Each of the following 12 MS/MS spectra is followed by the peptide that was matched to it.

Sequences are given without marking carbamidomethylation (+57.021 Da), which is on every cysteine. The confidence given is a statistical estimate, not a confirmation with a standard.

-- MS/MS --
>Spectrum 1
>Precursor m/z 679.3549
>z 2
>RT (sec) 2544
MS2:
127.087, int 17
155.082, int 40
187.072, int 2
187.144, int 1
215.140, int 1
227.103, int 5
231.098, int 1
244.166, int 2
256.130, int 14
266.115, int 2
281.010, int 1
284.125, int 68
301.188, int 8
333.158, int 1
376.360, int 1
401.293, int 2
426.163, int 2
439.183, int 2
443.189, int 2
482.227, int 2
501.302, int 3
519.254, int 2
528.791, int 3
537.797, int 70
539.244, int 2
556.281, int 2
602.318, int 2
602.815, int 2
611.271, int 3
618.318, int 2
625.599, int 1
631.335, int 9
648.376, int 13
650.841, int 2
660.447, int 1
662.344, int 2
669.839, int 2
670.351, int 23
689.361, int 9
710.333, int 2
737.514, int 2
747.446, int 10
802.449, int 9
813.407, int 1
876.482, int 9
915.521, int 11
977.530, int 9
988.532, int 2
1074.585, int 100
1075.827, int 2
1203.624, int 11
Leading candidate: GPEPTEVFTVGPK
Assignment confidence: 99%
Precursor error: +2.0 ppm | Taxon: Homo sapiens | Order not shown by the fragments: T9-V10, P12-K13
Fragment ions: 127.087 a2+ | 155.082 b2+ | 227.103 int. PE | 231.098 int. TE | 244.166 y2+ | 256.130 a3+ | 266.115 b3-H2O+ | 284.125 b3+ | 301.188 y3+ | 482.227 b5+ | 501.302 y5+ | 528.791 y10-H2O++ | 537.797 y10++ | 602.318 y11++ | 602.815 y11++ isotope | 611.271 b6+ | 631.335 y6-NH3+ | 648.376 y6+ | 650.841 y12++ | 670.351 prec-H2O++ | 710.333 b7+ | 747.446 y7+ | 876.482 y8+ | 977.530 y9+ | 1074.585 y10+ | 1203.624 y11+

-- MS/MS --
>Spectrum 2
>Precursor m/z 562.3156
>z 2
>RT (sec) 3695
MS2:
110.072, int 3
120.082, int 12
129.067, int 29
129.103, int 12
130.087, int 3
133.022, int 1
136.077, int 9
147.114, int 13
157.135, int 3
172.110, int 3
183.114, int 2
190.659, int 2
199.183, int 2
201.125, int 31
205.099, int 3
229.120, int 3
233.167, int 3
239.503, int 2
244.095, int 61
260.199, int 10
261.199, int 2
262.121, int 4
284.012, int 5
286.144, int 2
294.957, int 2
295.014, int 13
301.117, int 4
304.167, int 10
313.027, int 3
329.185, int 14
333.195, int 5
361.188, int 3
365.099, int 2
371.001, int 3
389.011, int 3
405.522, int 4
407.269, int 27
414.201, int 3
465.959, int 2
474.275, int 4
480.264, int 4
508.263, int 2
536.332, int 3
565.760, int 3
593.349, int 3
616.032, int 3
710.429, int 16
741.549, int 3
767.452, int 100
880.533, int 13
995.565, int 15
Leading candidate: GADIGFGVFLK
Assignment confidence: 99%
Precursor error: +8.3 ppm | Taxon: Homo sapiens | Order not shown by the fragments: G1-A2, F6-V8
Fragment ions: 120.082 imm(F) | 129.067 b2+ | 129.103 y1-H2O+ | 130.087 y1-NH3+ | 147.114 y1+ | 201.125 int. DI-CO | 205.099 int. GF | 229.120 int. DI | 244.095 b3+ | 260.199 y2+ | 262.121 int. GFG | 286.144 int. DIG | 304.167 int. FGV | 361.188 int. GFGV | 407.269 y3+ | 414.201 b5+ | 710.429 y6+ | 767.452 y7+ | 880.533 y8+ | 995.565 y9+

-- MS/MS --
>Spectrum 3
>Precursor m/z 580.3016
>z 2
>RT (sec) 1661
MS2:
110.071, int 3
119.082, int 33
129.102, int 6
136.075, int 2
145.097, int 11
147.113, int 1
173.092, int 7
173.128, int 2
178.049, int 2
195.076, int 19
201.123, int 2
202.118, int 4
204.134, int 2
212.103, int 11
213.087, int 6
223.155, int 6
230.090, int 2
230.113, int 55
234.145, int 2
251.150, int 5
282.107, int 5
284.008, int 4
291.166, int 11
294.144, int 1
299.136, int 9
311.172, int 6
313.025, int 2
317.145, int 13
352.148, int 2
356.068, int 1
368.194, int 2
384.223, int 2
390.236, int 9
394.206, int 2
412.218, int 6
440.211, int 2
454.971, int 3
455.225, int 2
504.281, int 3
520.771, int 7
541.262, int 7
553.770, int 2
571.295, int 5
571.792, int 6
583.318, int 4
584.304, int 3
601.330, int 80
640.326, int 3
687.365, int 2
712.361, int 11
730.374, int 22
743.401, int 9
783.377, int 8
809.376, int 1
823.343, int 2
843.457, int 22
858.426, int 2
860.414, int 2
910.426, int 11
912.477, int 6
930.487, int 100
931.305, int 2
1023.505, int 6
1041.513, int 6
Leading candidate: TQSLEPNVGSK
Assignment confidence: 99%
Precursor error: +0.5 ppm | Taxon: Homo sapiens | Order not shown by the fragments: T1-Q2
Fragment ions: 129.102 y1-H2O+ | 147.113 y1+ | 173.128 int. SL-CO | 201.123 int. SL | 202.118 a2+ | 212.103 b2-H2O+ | 213.087 b2-NH3+ | 230.113 b2+ | 234.145 y2+ | 291.166 y3+ | 299.136 b3-H2O+ | 311.172 int. PNV | 317.145 b3+ | 368.194 int. PNVG | 390.236 y4+ | 412.218 b4-H2O+ | 440.211 int. EPNV | 455.225 int. PNVGS | 504.281 y5+ | 520.771 y10-H2O++ | 541.262 b5-H2O+ | 571.295 prec-H2O++ | 571.792 prec-NH3++ | 583.318 y6-H2O+ | 584.304 y6-NH3+ | 601.330 y6+ | 712.361 y7-H2O+ | 730.374 y7+ | 843.457 y8+ | 912.477 y9-H2O+ | 930.487 y9+ | 1041.513 y10-NH3+

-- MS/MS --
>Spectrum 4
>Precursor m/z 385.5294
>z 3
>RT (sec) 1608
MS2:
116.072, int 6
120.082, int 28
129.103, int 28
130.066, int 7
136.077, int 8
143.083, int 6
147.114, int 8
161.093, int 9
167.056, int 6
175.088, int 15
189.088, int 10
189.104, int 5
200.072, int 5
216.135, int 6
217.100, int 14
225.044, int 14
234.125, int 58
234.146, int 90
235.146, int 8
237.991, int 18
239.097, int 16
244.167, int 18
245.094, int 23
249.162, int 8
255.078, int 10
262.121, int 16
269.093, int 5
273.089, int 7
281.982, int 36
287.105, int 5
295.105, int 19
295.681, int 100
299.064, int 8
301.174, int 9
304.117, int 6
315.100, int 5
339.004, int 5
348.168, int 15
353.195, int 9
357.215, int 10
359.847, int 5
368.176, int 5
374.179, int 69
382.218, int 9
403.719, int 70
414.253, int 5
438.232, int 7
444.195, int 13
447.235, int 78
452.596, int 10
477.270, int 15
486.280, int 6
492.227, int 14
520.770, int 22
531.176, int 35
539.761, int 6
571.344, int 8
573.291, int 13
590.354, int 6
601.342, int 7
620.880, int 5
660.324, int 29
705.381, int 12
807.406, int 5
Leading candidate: NFSTDIKDSK
Assignment confidence: 99%
Precursor error: +4.2 ppm | Taxon: Homo sapiens | Order not shown by the fragments: none
Fragment ions: 120.082 imm(F) | 129.103 y1-H2O+ | 147.114 y1+ | 161.093 int. ST-CO | 175.088 y3++ | 189.088 int. ST | 216.135 y2-H2O+ | 234.125 a2+ | 234.146 y2+ | 245.094 b2-NH3+ | 262.121 b2+ | 295.681 y5++ | 304.117 int. STD | 353.195 y6++ | 357.215 int. DIK | 403.719 y7++ | 438.232 y8-H2O++ | 447.235 y8++ | 477.270 y4+ | 520.770 y9++ | 590.354 y5+ | 705.381 y6+

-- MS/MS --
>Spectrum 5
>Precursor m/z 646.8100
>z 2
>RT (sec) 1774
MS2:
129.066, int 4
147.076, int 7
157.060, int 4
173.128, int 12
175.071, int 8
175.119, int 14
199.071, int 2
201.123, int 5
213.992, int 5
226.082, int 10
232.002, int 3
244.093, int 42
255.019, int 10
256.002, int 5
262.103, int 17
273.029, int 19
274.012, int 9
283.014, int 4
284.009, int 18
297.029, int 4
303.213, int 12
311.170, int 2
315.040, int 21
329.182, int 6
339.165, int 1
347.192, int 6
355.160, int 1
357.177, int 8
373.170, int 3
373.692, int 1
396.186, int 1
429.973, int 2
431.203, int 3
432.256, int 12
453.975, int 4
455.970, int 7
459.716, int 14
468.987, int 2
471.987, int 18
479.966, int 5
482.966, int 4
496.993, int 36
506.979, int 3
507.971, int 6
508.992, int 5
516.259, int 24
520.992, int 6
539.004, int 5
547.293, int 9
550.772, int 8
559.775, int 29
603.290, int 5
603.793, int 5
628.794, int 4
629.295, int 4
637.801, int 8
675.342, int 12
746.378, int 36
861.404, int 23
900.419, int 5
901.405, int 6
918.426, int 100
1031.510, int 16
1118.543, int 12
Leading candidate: SSSLGDAQDEKR
Assignment confidence: 99%
Precursor error: +3.9 ppm | Taxon: Homo sapiens | Order not shown by the fragments: Q8-D9
Fragment ions: 147.076 a2+ | 157.060 b2-H2O+ | 173.128 int. SL-CO | 175.071 b2+ | 175.119 y1+ | 201.123 int. SL | 244.093 b3-H2O+ | 262.103 b3+ | 303.213 y2+ | 355.160 int. DEK-H2O | 357.177 b4-H2O+ | 373.170 int. DEK | 373.692 y6++ | 431.203 y7++ | 432.256 y3+ | 459.716 y8++ | 516.259 y9++ | 550.772 y10-H2O++ | 559.775 y10++ | 603.290 y11++ | 603.793 y11++ isotope | 637.801 prec-H2O++ | 675.342 y5+ | 746.378 y6+ | 861.404 y7+ | 900.419 y8-H2O+ | 901.405 y8-NH3+ | 918.426 y8+ | 1031.510 y9+ | 1118.543 y10+

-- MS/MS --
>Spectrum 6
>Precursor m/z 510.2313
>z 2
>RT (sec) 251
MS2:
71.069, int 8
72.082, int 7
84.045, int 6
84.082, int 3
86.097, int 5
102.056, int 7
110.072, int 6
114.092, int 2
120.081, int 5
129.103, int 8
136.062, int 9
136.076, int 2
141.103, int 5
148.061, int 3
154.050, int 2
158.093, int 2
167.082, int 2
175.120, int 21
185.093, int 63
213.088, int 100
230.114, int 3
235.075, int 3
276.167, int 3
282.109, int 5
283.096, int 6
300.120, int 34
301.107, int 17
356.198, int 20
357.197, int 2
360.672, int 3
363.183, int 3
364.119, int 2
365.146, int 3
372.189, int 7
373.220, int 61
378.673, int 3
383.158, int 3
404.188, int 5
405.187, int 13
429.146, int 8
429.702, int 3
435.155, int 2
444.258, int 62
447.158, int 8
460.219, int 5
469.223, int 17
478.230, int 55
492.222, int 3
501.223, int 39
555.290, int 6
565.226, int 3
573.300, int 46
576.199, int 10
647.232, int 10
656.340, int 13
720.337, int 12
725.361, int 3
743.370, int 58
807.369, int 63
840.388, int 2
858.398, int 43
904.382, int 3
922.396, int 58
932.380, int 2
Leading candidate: PDSM[Oxidation]EAPTR
Assignment confidence: 99%
Precursor error: +8.9 ppm | Taxon: Homo sapiens | Order not shown by the fragments: none
Fragment ions: 84.045 imm(E-H2O) | 102.056 imm(E) | 158.093 y1-NH3+ | 175.120 y1+ | 185.093 a2+ | 213.088 b2+ | 235.075 int. SM[Oxidation] | 276.167 y2+ | 282.109 b3-H2O+ | 300.120 b3+ | 356.198 y3-NH3+ | 360.672 y6++ | 364.119 int. SM[Oxidation]E | 372.189 y7-CH4SO++ | 373.220 y3+ | 383.158 b4-CH4SO+ | 404.188 y7++ | 429.146 b4-H2O+ | 435.155 int. SM[Oxidation]EA | 444.258 y4+ | 447.158 b4+ | 478.230 prec-CH4SO++ | 501.223 prec-H2O++ | 555.290 y5-H2O+ | 573.300 y5+ | 576.199 b5+ | 647.232 b6+ | 656.340 y6-CH4SO+ | 720.337 y6+ | 743.370 y7-CH4SO+ | 807.369 y7+ | 858.398 y8-CH4SO+ | 904.382 y8-H2O+ | 922.396 y8+

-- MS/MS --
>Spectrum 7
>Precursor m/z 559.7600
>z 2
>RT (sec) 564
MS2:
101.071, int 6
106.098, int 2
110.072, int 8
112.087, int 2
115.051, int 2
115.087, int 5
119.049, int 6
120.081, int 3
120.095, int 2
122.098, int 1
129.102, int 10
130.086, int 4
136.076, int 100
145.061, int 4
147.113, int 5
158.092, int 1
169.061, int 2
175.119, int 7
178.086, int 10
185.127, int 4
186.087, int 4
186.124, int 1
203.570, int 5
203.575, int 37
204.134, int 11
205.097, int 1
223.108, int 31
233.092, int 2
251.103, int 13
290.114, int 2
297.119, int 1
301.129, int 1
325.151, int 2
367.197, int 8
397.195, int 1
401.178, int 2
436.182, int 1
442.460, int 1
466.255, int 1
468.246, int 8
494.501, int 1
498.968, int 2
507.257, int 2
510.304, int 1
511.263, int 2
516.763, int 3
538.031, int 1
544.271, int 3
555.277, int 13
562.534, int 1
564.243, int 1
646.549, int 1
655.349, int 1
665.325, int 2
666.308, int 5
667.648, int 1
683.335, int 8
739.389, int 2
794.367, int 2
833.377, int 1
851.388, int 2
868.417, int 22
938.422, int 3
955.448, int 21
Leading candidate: YSGQQSTYGK
Assignment confidence: 99%
Precursor error: +1.3 ppm | Taxon: Homo sapiens | Order not shown by the fragments: G3-Q4
Fragment ions: 101.071 imm(Q) | 129.102 y1-H2O+ | 130.086 y1-NH3+ | 136.076 imm(Y) | 145.061 int. SG | 147.113 y1+ | 158.092 int. GQ-CO | 186.087 int. GQ | 186.124 y2-H2O+ | 204.134 y2+ | 223.108 a2+ | 233.092 b2-H2O+ | 251.103 b2+ | 290.114 b3-H2O+ | 367.197 y3+ | 397.195 y7-H2O++ | 401.178 int. SGQQ | 436.182 b4+ | 468.246 y4+ | 555.277 y5+ | 564.243 b5+ | 665.325 y6-H2O+ | 666.308 y6-NH3+ | 683.335 y6+ | 794.367 y7-NH3+ | 851.388 y8-NH3+ | 868.417 y8+ | 938.422 y9-NH3+ | 955.448 y9+

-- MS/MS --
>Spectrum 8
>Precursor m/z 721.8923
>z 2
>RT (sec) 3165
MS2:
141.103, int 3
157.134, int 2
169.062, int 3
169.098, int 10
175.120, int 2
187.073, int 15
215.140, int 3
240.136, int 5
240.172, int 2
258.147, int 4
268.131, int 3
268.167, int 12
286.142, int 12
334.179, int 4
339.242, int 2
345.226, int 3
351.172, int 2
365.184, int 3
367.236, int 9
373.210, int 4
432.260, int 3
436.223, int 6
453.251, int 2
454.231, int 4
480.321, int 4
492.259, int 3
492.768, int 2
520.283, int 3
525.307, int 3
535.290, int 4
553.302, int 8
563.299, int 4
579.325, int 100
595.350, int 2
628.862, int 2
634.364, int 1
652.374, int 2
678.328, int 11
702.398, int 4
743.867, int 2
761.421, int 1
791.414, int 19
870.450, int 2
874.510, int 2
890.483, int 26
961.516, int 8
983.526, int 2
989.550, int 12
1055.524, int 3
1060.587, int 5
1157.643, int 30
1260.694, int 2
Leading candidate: EGVPAVVIDMSGLR
Assignment confidence: 99%
Precursor error: +7.0 ppm | Taxon: Homo sapiens | Order not shown by the fragments: E1-G2, G12-L13
Fragment ions: 141.103 int. PA-CO | 169.062 b2-H2O+ | 169.098 int. PA | 175.120 y1+ | 187.073 b2+ | 258.147 a3+ | 268.131 b3-H2O+ | 268.167 int. VPA | 286.142 b3+ | 345.226 y3+ | 365.184 b4-H2O+ | 367.236 int. VPAV | 432.260 y4+ | 436.223 b5-H2O+ | 454.231 b5+ | 480.321 int. PAVVI | 525.307 a6+ | 535.290 b6-H2O+ | 553.302 b6+ | 563.299 y5+ | 579.325 y11++ | 595.350 int. PAVVID | 628.862 y12++ | 634.364 b7-H2O+ | 652.374 b7+ | 678.328 y6+ | 791.414 y7+ | 890.483 y8+ | 989.550 y9+ | 1060.587 y10+ | 1157.643 y11+

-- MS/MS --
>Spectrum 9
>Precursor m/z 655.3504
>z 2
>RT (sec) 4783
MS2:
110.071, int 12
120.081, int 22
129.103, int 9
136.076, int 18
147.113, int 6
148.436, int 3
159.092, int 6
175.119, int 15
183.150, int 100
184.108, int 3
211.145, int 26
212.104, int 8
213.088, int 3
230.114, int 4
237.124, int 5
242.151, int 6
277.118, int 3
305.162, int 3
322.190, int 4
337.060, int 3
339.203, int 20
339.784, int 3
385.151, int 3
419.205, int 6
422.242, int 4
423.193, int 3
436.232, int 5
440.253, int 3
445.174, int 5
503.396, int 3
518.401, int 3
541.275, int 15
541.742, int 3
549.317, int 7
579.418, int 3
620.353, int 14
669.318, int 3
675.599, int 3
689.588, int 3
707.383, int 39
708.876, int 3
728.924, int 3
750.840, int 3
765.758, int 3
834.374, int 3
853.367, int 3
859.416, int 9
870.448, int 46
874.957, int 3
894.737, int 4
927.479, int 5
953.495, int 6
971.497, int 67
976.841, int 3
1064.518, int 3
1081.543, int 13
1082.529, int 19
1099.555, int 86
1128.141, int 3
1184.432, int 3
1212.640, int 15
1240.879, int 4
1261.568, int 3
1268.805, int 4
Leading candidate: PIQTYSALNFR
Assignment confidence: 99%
Precursor error: +2.8 ppm | Taxon: Homo sapiens | Order not shown by the fragments: none
Fragment ions: 120.081 imm(F) | 136.076 imm(Y) | 175.119 y1+ | 183.150 a2+ | 211.145 b2+ | 212.104 int. QT-H2O | 230.114 int. QT | 242.151 int. IQ | 305.162 y2-NH3+ | 322.190 y2+ | 339.203 b3+ | 419.205 y3-NH3+ | 422.242 b4-H2O+ | 436.232 y3+ | 440.253 b4+ | 541.275 y9-H2O++ | 549.317 y4+ | 620.353 y5+ | 707.383 y6+ | 870.448 y7+ | 953.495 y8-H2O+ | 971.497 y8+ | 1081.543 y9-H2O+ | 1082.529 y9-NH3+ | 1099.555 y9+ | 1212.640 y10+

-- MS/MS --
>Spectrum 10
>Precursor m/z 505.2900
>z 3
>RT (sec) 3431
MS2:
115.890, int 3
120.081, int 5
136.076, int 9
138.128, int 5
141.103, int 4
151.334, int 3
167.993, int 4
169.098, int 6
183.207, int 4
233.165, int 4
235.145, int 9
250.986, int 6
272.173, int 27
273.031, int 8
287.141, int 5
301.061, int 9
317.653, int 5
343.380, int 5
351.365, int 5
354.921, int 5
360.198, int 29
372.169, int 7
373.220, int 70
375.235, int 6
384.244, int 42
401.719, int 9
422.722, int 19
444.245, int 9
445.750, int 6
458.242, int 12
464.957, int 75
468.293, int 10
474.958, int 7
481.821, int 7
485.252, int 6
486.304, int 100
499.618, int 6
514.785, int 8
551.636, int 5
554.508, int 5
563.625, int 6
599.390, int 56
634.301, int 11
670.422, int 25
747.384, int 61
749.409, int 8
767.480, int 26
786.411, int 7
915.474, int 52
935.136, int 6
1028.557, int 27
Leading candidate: YVSHFLPALLTPR
Assignment confidence: 99%
Precursor error: +1.9 ppm | Taxon: Homo sapiens | Order not shown by the fragments: Y1-F5, P12-R13
Fragment ions: 120.081 imm(F) | 136.076 imm(Y) | 141.103 int. PA-CO | 169.098 int. PA | 235.145 a2+ | 272.173 y2+ | 317.653 b5++ | 372.169 int. SHF | 373.220 y3+ | 375.235 y7-H2O++ | 384.244 y7++ | 422.722 b7++ | 458.242 b8++ | 468.293 y4-H2O+ | 485.252 int. SHFL | 486.304 y4+ | 499.618 prec-NH3+++ | 514.785 b9++ | 599.390 y5+ | 634.301 b5+ | 670.422 y6+ | 747.384 b6+ | 767.480 y7+ | 915.474 b8+ | 1028.557 b9+

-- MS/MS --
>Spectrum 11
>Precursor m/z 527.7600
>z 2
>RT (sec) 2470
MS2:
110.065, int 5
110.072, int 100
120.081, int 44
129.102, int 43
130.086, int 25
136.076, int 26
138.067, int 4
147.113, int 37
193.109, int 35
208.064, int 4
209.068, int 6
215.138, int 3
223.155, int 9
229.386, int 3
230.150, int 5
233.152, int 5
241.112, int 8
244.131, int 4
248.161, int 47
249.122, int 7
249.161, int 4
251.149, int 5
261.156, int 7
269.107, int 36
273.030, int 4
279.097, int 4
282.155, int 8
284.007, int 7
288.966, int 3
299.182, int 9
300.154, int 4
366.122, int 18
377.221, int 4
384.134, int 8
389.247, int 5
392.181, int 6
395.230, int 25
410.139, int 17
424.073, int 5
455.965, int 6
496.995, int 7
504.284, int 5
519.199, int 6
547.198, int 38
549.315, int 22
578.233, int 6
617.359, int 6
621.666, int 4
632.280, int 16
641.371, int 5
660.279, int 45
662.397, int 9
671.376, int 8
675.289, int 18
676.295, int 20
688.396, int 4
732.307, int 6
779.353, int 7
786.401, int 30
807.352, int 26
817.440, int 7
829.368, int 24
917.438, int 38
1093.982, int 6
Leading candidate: HMDYLFTK
Assignment confidence: 90%
Precursor error: +9.6 ppm | Taxon: Homo sapiens | Order not shown by the fragments: none
Fragment ions: 110.072 imm(H) | 120.081 imm(F) | 129.102 y1-H2O+ | 130.086 y1-NH3+ | 136.076 imm(Y) | 147.113 y1+ | 230.150 y2-H2O+ | 241.112 a2+ | 248.161 y2+ | 249.122 int. FT | 269.107 b2+ | 279.097 int. DY | 366.122 b3-H2O+ | 377.221 y3-H2O+ | 384.134 b3+ | 392.181 int. DYL | 395.230 y3+ | 410.139 int. MDY | 519.199 a4+ | 547.198 b4+ | 660.279 b5+ | 671.376 y5+ | 779.353 a6+ | 786.401 y6+ | 807.352 b6+ | 917.438 y7+

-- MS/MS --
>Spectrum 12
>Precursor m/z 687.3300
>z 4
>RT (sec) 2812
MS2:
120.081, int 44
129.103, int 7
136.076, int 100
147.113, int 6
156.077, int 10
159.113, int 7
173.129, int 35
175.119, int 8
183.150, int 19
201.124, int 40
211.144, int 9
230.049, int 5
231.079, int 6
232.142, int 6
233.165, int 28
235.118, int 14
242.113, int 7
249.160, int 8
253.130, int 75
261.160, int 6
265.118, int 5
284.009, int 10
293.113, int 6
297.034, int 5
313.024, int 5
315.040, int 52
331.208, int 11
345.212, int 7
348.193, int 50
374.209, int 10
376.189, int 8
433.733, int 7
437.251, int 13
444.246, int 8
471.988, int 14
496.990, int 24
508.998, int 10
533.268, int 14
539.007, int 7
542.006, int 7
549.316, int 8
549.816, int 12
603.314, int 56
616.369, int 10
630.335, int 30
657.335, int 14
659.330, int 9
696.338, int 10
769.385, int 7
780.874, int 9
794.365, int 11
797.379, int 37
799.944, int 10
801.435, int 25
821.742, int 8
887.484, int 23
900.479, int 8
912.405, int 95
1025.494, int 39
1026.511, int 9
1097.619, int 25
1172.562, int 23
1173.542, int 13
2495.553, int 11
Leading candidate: [Carbamyl]-EKTQKNQCWKSLFIDTYSDVGR
Assignment confidence: 90%
Precursor error: -9.9 ppm | Taxon: Homo sapiens | Order not shown by the fragments: E1-L12, S18-D19
Fragment ions: 120.081 imm(F) | 136.076 imm(Y) | 175.119 y1+ | 232.142 y2+ | 331.208 y3+ | 348.193 int. SLF | 374.209 a3+ | 376.189 int. FID | 533.268 y5+ | 696.338 y6+ | 797.379 y7+ | 912.405 y8+ | 1025.494 y9+ | 1172.562 y10+

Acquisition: The sample derives from Homo sapiens. Note that fragmentation was by HCD.